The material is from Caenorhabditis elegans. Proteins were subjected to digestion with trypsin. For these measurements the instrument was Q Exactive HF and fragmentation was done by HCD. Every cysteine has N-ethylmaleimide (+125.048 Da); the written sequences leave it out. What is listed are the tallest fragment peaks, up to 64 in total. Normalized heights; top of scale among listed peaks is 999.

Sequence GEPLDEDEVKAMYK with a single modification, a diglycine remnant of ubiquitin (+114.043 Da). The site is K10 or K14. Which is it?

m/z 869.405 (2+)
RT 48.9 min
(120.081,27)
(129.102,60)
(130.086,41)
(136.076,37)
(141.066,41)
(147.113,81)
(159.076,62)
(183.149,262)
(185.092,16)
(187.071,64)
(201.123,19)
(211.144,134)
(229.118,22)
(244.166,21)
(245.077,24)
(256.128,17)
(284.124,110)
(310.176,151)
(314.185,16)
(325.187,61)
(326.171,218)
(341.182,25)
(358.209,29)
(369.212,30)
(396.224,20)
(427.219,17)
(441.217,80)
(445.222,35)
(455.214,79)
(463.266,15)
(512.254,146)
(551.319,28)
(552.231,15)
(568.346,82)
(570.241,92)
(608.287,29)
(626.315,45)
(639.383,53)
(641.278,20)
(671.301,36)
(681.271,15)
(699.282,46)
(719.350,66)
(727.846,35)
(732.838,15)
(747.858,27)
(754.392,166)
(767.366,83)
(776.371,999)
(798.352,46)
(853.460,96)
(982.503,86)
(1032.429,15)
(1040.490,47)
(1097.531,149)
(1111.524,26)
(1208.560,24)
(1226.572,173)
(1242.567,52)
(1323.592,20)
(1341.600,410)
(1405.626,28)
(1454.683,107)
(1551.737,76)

The evidence from y1+ at 147.113, y2+ at 310.176 and y4+ at 512.254 fits K10 and not K14. The modification is on K10: GEPLDEDEVK(+114.04)AMYK.

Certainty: 99%
Assignments:
- 129.10: y1-H2O+
- 130.09: y1-NH3+
- 136.08: imm Y
- 147.11: y1+
- 159.08: a2+
- 183.15: internal PL-CO
- 187.07: b2+
- 201.12: internal LD-CO
- 211.14: internal PL
- 229.12: internal LD
- 245.08: internal DE
- 256.13: a3+
- 284.12: b3+
- 310.18: y2+
- 314.19: internal K(+114.04)A
- 326.17: internal PLD
- 441.22: y3+
- 445.22: internal K(+114.04)AM
- 455.21: internal EPLD
- 512.25: y4+
- 570.24: internal PLDED
- 608.29: internal K(+114.04)AMY
- 641.28: b6+
- 671.30: y10++
- 699.28: internal PLDEDE
- 727.85: y11++
- 754.39: y5+
- 767.37: y12-H2O++
- 776.37: y12++
- 853.46: y6+
- 982.50: y7+
- 1097.53: y8+
- 1323.59: y10-H2O+
- 1341.60: y10+
- 1454.68: y11+
- 1551.74: y12+